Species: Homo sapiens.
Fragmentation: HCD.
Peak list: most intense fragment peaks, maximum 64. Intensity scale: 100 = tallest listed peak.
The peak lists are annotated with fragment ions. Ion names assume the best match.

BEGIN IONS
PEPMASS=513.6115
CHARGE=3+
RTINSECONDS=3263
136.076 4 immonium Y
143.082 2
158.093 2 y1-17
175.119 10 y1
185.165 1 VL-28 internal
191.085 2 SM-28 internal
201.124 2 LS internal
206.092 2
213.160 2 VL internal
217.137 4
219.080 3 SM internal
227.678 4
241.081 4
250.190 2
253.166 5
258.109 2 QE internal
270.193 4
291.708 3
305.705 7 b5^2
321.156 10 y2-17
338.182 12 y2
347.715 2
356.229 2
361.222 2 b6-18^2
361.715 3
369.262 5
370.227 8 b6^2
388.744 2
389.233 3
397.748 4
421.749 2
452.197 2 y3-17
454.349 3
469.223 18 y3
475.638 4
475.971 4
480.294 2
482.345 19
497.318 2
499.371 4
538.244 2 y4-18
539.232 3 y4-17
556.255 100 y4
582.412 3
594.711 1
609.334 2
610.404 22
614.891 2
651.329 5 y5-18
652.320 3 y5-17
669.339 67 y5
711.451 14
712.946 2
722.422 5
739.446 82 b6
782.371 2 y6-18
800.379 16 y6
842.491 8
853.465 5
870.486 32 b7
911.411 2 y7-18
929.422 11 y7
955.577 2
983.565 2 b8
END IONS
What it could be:
- [+42.0106]-VKVLQEMLSMYR, probability 0.90
Chemical formula: C68H115N17O19S2; Monoisotopic mass: 1537.7997 Da; Mass error: +8.4 ppm; Share of listed intensity explained: 72%; Bond coverage: 7 of 11; Species: Homo sapiens; Neutral mass: 1537.813 Da; Stretches of unproven order: V1-Q5